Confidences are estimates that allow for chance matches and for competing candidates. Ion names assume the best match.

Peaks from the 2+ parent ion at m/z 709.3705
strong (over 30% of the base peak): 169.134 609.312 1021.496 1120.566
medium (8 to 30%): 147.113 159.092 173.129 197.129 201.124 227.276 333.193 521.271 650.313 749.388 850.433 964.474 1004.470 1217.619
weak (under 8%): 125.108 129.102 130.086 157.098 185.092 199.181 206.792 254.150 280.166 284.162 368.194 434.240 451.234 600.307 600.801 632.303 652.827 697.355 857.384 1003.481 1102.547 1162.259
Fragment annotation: 1021.50 y9+, 169.13 int. PV-CO, 609.31 y11++, 1120.57 y10+, 197.13 int. PV, 521.27 y4+, 650.31 y5+, 964.47 y8+, 850.43 y7+, 1217.62 y11+, 749.39 y6+, 173.13 a2+, 159.09 Imm-W, 1004.47 y9-NH3+, 147.11 y1+, 333.19 y2+, 201.12 b2+, 434.24 y3+, 254.15 int. PVG, 130.09 y1-NH3+, 280.17 b3-H2O+, 368.19 int. PVGN, 185.09 int. SP, 652.83 y12++, 600.31 y11-H2O++, 157.10 int. VG, 632.30 y5-H2O+, 129.10 y1-H2O+, 1003.48 y9-H2O+, 284.16 int. SPV, 1102.55 y10-H2O+, 600.80 y11-NH3++
Best candidate: LSPVGNTVESTWK (prob. 0.99)
Theoretical neutral mass: 1416.7249 Da; Matched intensity: 91%; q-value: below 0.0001; Order taken from the database: none

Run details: The protein sample was treated with trypsin for digestion. MS/MS fragmentation: HCD.